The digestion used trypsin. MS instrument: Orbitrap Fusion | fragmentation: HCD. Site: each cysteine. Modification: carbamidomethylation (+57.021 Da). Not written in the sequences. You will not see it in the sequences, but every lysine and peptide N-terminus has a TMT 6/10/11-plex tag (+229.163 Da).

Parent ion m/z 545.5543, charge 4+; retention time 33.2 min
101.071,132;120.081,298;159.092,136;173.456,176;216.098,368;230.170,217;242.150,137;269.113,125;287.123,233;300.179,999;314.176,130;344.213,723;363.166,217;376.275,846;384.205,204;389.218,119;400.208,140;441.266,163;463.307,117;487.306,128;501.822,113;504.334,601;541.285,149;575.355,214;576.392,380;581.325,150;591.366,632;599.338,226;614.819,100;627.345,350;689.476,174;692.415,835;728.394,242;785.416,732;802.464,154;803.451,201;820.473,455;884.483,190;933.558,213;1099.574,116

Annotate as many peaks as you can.
y1 at 376.275 | y2 at 504.334 | y3 at 591.366 | y4 at 692.415 | y5 at 820.473 | y6 at 933.558 | b1 at 344.213 | b2 at 441.266 | b3 at 627.345 | b4 at 728.394 | b5 at 785.416 | b6 at 884.483 | b8 at 1099.574 | y2-NH3 at 487.306 | y5-H2O at 802.464 | y5-NH3 at 803.451 | int. SQ at 216.098 | int. LQ at 242.150 | int. SQF at 363.166 | int. QFL at 389.218 | immonium Q at 101.071 | immonium F at 120.081 | immonium W at 159.092 | cleaved tag at 230.170

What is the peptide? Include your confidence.
* NPWTGVSQFLQTSQK | high

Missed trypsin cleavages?
Missed sites: 0.